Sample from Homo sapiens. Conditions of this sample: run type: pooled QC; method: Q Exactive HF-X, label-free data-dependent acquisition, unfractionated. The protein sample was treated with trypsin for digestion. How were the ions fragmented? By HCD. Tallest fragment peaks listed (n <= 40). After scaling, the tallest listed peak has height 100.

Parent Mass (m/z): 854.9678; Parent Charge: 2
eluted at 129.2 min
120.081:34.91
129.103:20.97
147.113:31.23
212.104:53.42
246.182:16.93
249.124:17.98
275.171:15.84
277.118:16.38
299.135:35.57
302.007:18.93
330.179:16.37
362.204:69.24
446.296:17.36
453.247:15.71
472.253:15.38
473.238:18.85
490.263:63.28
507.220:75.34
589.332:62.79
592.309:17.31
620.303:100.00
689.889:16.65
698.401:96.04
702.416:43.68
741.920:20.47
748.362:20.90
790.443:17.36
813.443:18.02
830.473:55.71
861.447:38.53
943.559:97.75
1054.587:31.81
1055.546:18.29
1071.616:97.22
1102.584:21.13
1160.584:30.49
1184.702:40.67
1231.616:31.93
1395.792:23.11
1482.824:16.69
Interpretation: EPSPNLQLQIVQSQK (prob. 99%)
Formula: C74H125N21O25
Calculated mass: 1707.9155 Da
Precursor error: +3.2 ppm
Bond coverage: 13 of 14
Protein's organism: Homo sapiens
Order not fixed by the main ion series: P4-N5
Peak assignments: 129.103 (y1-H2O+), 147.113 (y1+), 212.104 (int PN), 275.171 (y2+), 299.135 (int SPN), 362.204 (y3+), 453.247 (int PNLQ), 472.253 (y4-H2O+), 473.238 (y4-NH3+), 490.263 (y4+), 507.220 (b5-H2O+), 589.332 (y5+), 620.303 (b6-H2O+), 689.889 (y12-NH3++), 698.401 (y12++), 702.416 (y6+), 741.920 (y13++), 748.362 (b7-H2O+), 790.443 (y14++), 813.443 (y7-NH3+), 830.473 (y7+), 861.447 (b8-H2O+), 943.559 (y8+), 1054.587 (y9-NH3+), 1071.616 (y9+), 1102.584 (b10-H2O+), 1184.702 (y10+), 1395.792 (y12+), 1482.824 (y13+)